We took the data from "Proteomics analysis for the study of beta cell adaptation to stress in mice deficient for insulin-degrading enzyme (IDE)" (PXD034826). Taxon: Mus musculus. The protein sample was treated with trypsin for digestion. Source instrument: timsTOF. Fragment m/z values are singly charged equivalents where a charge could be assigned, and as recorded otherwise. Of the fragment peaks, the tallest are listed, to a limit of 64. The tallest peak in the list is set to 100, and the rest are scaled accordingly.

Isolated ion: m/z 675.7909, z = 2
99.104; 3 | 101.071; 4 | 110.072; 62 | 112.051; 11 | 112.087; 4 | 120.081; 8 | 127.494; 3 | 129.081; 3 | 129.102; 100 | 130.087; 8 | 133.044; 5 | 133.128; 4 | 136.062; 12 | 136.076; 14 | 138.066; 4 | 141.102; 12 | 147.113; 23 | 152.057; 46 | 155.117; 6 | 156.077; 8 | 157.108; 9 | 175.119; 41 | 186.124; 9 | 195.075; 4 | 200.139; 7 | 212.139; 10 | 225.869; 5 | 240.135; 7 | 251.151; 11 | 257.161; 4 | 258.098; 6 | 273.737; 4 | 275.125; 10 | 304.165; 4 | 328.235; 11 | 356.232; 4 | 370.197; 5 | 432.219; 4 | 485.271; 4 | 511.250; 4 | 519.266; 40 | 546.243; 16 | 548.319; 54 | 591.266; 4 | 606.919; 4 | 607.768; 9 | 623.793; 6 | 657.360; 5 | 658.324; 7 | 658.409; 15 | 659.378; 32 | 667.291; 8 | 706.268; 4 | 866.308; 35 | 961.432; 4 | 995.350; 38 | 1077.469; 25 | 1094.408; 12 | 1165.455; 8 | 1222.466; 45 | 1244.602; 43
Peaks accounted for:
| m/z | ion |
|---|---|
| 112.087 | immonium R-NH3 |
| 133.044 | immonium C(cam) |
| 157.108 | y1-H2O |
| 175.119 | y1 |
| 186.124 | b2 |
| 240.135 | b3-NH3 |
| 257.161 | b3 |
| 328.235 | a4 |
| 356.232 | b4 |
| 485.271 | b5 |
| 546.243 | y4 |
| 706.268 | y5 |
| 866.308 | y6 |
| 995.350 | y7 |
| 1094.408 | y8 |
| 1165.455 | y9 |
| 1222.466 | y10 |
Top hit: KGAVEC(cam)C(cam)PNC(cam)R
Probability correct: 0.99
Modifications: carbamidomethylation on C6, carbamidomethylation on C7 and carbamidomethylation on C10
Theoretical neutral mass: 1349.5639 Da
Mass error: +2.5 ppm
Matched intensity: 28%
Cleavages seen: 8 of 10
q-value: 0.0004
From protein: DnaJ homolog subfamily A member 1 (Dnaja1, P63037)
Position in protein: 144-154
Neutral mass: 1349.567 Da
Stretches of unproven order: P8-C10